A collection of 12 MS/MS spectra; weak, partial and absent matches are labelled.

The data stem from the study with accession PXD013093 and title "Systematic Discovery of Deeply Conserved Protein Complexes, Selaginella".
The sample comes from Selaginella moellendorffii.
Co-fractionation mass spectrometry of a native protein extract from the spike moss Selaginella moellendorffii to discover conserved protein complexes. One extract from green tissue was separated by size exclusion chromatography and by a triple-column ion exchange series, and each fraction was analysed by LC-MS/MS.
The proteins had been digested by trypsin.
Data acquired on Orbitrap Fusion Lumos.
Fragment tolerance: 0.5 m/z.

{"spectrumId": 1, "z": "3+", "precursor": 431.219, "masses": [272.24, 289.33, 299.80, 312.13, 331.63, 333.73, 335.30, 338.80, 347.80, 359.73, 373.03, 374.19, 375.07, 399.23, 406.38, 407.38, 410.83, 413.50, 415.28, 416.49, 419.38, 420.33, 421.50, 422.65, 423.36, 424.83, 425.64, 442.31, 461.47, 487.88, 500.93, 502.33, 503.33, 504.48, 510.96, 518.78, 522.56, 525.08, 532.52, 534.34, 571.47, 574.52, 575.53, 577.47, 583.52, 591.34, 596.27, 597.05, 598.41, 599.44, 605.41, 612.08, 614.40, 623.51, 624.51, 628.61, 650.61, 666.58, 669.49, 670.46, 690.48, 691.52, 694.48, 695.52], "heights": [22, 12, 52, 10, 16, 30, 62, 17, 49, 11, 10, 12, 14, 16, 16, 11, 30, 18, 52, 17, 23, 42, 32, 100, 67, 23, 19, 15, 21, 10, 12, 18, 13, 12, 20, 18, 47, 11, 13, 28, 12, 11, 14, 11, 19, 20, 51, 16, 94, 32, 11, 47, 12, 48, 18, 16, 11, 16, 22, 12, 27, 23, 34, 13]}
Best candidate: no peptide assigned

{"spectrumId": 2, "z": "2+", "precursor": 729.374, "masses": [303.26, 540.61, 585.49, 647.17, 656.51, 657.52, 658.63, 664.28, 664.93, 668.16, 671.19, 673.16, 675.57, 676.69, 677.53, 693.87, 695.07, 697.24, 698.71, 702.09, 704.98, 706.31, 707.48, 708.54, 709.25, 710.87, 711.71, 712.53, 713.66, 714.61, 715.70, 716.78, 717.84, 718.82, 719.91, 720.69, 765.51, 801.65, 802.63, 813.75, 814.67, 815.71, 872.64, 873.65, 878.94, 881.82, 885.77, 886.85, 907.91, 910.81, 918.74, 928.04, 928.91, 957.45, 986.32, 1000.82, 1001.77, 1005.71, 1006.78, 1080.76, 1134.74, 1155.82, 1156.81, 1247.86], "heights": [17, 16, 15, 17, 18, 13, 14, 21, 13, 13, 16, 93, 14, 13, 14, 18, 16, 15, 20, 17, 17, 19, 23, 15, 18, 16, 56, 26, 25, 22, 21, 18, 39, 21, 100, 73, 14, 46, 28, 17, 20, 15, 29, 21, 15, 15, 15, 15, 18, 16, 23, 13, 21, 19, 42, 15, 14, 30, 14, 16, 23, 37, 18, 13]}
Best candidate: IPLESWSNLDQR
Assignment confidence: possible, 55%
Annotated peaks: 303.26 [y2] | 540.61 [b5] | 673.16 [y11 2+] | 719.91 [p-H2O 2+] | 813.75 [b7] | 918.74 [y7] | 1005.71 [y8] | 1006.78 [y8 13C] | 1134.74 [y9] | 1155.82 [b10] | 1156.81 [b10 13C] | 1247.86 [y10]

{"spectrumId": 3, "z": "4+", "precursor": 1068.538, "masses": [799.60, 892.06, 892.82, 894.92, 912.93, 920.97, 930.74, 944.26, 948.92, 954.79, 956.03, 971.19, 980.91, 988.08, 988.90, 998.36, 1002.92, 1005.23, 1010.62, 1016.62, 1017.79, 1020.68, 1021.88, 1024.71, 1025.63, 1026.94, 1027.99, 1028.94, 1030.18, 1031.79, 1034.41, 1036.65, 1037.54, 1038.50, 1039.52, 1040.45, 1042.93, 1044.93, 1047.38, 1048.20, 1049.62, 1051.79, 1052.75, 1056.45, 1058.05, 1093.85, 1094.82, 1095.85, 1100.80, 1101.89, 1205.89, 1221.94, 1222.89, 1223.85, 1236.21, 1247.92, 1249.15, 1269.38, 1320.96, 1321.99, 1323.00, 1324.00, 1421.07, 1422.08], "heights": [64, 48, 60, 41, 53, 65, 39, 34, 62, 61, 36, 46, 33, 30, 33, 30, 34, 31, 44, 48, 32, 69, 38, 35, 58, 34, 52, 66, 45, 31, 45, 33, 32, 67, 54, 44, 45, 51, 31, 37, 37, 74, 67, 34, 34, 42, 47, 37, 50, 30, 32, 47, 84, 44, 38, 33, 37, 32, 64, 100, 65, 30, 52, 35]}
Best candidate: none found

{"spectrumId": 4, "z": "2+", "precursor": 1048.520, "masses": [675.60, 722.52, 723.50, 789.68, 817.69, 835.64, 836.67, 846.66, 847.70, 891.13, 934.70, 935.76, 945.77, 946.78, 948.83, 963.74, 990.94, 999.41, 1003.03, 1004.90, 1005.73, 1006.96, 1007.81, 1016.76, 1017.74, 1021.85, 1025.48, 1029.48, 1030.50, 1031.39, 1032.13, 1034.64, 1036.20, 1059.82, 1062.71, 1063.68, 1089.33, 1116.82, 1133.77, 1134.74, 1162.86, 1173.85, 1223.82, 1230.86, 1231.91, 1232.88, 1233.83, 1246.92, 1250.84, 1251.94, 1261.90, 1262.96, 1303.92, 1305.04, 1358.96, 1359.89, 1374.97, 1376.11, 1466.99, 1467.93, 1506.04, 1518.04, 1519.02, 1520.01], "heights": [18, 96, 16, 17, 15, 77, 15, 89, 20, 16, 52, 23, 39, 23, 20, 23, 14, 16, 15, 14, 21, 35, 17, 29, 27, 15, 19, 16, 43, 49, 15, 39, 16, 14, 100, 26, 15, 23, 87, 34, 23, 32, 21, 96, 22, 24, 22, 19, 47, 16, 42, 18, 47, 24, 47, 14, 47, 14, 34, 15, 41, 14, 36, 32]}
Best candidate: unidentified

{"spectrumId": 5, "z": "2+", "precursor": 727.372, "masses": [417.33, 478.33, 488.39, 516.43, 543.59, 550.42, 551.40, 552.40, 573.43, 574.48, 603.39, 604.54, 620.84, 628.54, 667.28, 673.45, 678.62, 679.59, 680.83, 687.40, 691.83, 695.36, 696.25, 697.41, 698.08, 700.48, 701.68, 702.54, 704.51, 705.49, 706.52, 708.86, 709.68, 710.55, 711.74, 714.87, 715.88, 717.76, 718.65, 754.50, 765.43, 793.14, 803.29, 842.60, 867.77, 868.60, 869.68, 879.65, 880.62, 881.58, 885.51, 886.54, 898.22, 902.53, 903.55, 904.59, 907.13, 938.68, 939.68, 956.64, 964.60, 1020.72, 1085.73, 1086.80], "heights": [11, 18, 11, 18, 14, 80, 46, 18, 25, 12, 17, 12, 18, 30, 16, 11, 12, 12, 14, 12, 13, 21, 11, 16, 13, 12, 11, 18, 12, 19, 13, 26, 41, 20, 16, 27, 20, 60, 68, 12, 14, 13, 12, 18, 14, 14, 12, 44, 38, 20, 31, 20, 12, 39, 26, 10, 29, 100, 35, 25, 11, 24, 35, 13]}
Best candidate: VVAVM(ox)PSSYSIER
Assignment confidence: possible, 40%
Annotated peaks: 417.33 [y3] | 488.39 [a5] | 516.43 [b5] | 628.54 [y11 2+] | 667.28 [y5] | 700.48 [b7] | 718.65 [p-H2O 2+] | 754.50 [y6] | 938.68 [y8] | 939.68 [y8 13C] | 1085.73 [y9] | 1086.80 [y9 13C]

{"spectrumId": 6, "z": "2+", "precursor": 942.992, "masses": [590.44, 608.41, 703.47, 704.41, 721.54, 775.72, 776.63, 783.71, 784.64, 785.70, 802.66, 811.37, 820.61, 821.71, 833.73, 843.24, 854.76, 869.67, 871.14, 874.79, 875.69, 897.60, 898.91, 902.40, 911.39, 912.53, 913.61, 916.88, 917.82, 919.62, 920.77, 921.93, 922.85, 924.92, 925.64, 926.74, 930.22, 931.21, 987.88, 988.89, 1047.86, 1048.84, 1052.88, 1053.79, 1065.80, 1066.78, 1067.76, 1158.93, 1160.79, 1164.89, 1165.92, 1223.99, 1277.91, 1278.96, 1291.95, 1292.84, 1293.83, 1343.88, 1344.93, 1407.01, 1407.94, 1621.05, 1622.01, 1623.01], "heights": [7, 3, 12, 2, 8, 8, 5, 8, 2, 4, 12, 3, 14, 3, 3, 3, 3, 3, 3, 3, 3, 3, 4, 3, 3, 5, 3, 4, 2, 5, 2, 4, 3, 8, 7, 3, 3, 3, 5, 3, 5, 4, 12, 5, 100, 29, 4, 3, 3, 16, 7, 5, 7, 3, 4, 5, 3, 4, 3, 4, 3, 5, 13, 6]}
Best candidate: SLDYELVPVNLATGEHK
Assignment confidence: likely, 80%
Annotated peaks: 590.44 [b5-H2O] | 608.41 [b5] | 703.47 [b6-H2O] | 704.41 [b6-H2O 13C] | 721.54 [b6] | 802.66 [b7-H2O] | 820.61 [b7] | 821.71 [b7 13C] | 869.67 [y8] | 1065.80 [y10] | 1066.78 [y10 13C] | 1164.89 [y11] | 1165.92 [y11 13C] | 1277.91 [y12] | 1278.96 [y12 13C] | 1407.01 [y13] | 1407.94 [y13 13C]

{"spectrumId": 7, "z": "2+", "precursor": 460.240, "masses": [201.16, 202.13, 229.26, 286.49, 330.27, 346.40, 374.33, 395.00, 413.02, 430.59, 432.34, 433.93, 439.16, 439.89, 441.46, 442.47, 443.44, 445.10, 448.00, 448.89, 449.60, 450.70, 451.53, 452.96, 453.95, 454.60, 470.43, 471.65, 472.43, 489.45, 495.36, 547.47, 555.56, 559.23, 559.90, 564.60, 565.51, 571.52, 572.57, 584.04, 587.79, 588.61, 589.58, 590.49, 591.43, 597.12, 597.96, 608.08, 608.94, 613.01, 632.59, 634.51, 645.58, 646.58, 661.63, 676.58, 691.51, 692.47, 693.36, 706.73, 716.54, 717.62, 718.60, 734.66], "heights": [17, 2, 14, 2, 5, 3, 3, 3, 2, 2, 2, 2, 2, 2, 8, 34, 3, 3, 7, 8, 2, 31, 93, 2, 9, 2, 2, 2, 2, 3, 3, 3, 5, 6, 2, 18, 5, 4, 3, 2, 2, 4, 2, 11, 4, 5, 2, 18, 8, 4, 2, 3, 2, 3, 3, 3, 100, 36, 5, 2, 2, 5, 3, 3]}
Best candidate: unknown

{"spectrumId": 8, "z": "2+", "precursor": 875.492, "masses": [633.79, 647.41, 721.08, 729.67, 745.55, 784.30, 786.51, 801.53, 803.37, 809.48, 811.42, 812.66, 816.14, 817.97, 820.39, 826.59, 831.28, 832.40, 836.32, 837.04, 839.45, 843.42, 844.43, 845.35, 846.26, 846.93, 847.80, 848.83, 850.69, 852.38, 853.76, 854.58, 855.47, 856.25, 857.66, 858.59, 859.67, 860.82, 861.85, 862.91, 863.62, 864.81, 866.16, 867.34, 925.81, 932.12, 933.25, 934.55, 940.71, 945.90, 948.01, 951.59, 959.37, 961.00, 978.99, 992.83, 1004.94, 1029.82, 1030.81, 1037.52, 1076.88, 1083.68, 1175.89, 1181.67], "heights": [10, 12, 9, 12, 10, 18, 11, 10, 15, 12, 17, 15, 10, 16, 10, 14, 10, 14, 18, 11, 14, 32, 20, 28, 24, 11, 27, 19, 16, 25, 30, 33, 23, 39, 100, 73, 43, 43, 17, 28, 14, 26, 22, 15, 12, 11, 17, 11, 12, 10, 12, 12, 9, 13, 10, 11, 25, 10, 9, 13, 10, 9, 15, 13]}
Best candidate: no reliable match

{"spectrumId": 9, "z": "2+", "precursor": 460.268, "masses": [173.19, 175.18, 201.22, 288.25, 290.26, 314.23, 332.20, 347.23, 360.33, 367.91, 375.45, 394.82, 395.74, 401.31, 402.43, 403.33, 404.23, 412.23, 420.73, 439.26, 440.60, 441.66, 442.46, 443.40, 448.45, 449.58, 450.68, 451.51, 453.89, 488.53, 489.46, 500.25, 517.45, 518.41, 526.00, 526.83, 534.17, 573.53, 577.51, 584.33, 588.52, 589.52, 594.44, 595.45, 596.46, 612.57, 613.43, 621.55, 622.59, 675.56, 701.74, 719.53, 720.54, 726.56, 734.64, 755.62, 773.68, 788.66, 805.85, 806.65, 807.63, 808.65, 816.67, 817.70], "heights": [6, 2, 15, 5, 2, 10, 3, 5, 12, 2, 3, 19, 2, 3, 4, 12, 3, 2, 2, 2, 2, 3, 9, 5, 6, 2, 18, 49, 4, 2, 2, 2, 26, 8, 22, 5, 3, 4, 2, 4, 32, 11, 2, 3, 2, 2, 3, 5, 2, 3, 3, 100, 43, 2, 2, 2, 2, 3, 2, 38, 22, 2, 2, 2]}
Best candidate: ISMAGLSLK
Assignment confidence: probable, 90%
Backbone bonds with an ion: 5 of 8
Annotated peaks: 173.19 [a2] | 201.22 [b2] | 314.23 [b3-H2O] | 332.20 [b3] | 347.23 [y3] | 360.33 [y7 2+] | 394.82 [y8-H2O 2+] | 403.33 [b4] | 404.23 [b4 13C] | 442.46 [y4-H2O or b5-H2O] | 451.51 [p-H2O 2+] | 517.45 [y5] | 518.41 [y5 13C] | 573.53 [b6] | 588.52 [y6] | 589.52 [y6 13C] | 719.53 [y7] | 720.54 [y7 13C] | 806.65 [y8] | 807.63 [y8 13C]

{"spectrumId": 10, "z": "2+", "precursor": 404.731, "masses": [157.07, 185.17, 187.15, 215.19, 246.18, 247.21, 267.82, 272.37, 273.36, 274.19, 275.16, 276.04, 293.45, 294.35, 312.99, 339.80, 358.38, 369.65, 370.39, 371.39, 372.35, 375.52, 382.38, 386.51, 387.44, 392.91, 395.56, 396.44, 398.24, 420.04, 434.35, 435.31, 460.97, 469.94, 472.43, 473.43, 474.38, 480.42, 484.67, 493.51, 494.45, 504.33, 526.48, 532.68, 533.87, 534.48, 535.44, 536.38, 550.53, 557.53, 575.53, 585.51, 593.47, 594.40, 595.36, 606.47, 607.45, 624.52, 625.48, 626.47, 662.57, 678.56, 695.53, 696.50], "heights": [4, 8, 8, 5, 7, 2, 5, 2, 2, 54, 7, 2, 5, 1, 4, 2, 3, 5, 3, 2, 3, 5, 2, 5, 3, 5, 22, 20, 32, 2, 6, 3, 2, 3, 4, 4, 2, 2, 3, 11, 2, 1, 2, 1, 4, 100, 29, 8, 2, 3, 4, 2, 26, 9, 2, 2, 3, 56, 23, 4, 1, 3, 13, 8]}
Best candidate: SDALFKK
Assignment confidence: unlikely, 30%
Annotated peaks: 185.17 [b2-H2O] | 246.18 [a3] | 274.19 [b3] | 395.56 [p-H2O 2+] | 534.48 [b5] | 606.47 [y5]

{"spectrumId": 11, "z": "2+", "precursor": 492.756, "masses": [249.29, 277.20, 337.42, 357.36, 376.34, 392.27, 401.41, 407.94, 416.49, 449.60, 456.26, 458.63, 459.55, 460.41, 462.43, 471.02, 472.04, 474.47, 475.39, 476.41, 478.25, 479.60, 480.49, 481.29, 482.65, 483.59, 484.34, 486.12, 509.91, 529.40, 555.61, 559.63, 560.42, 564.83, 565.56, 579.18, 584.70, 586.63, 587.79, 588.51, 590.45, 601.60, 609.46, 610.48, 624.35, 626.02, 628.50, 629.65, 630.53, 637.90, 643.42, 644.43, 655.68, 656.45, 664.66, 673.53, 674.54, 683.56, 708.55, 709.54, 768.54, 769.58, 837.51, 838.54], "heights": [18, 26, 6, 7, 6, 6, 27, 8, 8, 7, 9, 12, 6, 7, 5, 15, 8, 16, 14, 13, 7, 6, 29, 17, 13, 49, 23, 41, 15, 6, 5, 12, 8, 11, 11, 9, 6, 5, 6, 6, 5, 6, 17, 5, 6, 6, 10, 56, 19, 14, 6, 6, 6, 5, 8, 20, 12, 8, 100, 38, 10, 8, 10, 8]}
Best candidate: FEVEYGLK
Assignment confidence: likely, 70%
Annotated peaks: 249.29 [a2] | 277.20 [b2] | 376.34 [b3] | 480.49 [y4] | 483.59 [p-H2O 2+] | 609.46 [y5] | 610.48 [y5 13C] | 708.55 [y6] | 709.54 [y6 13C] | 837.51 [y7]

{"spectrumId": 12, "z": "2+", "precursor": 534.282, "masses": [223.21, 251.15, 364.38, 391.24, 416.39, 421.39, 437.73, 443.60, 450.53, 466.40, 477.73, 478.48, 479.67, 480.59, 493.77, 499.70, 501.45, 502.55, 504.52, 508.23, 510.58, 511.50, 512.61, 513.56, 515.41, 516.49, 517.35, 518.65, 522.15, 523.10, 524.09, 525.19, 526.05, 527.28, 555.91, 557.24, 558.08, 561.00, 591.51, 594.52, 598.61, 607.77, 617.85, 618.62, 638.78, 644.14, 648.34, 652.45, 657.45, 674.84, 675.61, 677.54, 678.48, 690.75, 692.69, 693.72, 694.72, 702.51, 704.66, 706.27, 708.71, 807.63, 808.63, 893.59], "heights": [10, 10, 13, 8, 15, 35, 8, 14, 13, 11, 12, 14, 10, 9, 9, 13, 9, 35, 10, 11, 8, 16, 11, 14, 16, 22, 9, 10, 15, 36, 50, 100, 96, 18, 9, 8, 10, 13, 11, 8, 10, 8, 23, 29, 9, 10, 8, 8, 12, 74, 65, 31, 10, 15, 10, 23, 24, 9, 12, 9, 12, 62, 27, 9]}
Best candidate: LM(ox)DYLIQR
Assignment confidence: possible, 55%
Annotated peaks: 416.39 [y3] | 525.19 [p-H2O 2+] | 652.45 [b5] | 807.63 [y6] | 808.63 [y6 13C] | 893.59 [b7]